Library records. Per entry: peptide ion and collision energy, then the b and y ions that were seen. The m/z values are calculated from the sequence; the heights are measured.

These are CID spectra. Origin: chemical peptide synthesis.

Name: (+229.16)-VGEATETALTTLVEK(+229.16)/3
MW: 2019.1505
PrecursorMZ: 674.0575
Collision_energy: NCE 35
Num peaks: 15
329.2386 5 b1
376.2757 55 y1
505.3183 100 y2
552.3473 2 y8^2
586.3398 14 b4
602.8712 2 y9^2
604.3867 96 y3
717.4708 16 y4
816.4301 2 b6
817.9561 9 y13^2
818.5185 7 y5
846.4669 2 y14^2
919.5662 2 y6
988.5148 5 b8
1101.5989 5 b9

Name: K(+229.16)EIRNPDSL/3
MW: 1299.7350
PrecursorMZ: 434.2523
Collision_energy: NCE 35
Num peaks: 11
132.1019 5 y1
219.1339 12 y2
244.1575 7 b2^2
300.6996 7 b3^2
378.7501 22 b4^2
407.7245 5 y7^2
435.7716 34 b5^2
487.3078 27 b2
541.8114 63 b7^2
545.2566 5 y5
585.3275 100 b8^2

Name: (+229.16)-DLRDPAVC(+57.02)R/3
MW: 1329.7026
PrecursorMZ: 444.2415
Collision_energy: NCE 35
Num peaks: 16
175.1190 2 y1
253.1312 1 y4^2
301.6576 2 y5^2
307.6948 5 b3^2
335.1496 2 y2
345.1971 66 b1
365.2083 69 b4^2
413.7346 3 b5^2
434.2180 3 y3
458.2812 2 b2
493.7636 100 y8^2
498.7874 4 b7^2
505.2551 1 y4
578.8027 4 b8^2
602.3079 45 y5
717.3348 2 y6

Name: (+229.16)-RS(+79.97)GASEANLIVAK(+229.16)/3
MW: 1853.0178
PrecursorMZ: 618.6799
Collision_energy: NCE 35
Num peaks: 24
341.1678 1 b4^2
376.2757 23 y1
384.6838 2 b5^2
447.3128 42 y2
449.2051 6 b6^2
484.7236 10 b7^2
541.7451 32 b8^2
543.8397 8 y8^2
546.3813 74 y3
553.2697 1 b2
587.3557 25 y9^2
598.2871 95 b9^2
610.2911 7 b3
654.8292 100 b10^2
659.4653 27 y4
681.3282 1 b4
704.3633 57 b11^2
739.8819 27 b12^2
772.5494 6 y5
886.5923 4 y6
897.4029 1 b6
957.6295 2 y7
968.4400 1 b7
1082.4829 3 b8

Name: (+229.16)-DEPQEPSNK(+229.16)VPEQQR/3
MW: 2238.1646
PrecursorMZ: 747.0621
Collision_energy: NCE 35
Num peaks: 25
345.1971 16 b1
431.2361 10 y3
474.2397 28 b2
557.3325 5 y7^2
560.2787 1 y4
571.2925 2 b3
614.3540 4 y8^2
657.3315 33 y5
657.8700 12 y9^2
699.3511 11 b4
706.3964 100 y10^2
756.3999 7 y6
770.9177 2 y11^2
791.9275 37 b10^2
828.3937 40 b5
834.9470 2 y12^2
840.4539 1 b11^2
883.4733 60 y13^2
904.9752 20 b12^2
947.9946 16 y14^2
969.0045 6 b13^2
1012.4785 2 b7
1033.0337 10 b14^2
1126.5214 2 b8
1411.7855 3 y10

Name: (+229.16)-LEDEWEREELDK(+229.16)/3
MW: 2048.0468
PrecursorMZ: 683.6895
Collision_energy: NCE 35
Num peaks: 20
343.2543 5 b1
376.2757 44 y1
472.2969 8 b2
491.3027 14 y2
509.7902 30 y6^2
574.3115 2 y7^2
587.3238 65 b3
594.2983 16 b7^2
604.3867 19 y3
658.8196 7 b8^2
667.3511 47 y8^2
716.3664 25 b4
723.3409 35 b9^2
731.8724 100 y9^2
733.4293 9 y4
779.8830 7 b10^2
789.3859 15 y10^2
862.4719 10 y5
902.4457 10 b5
1031.4883 14 b6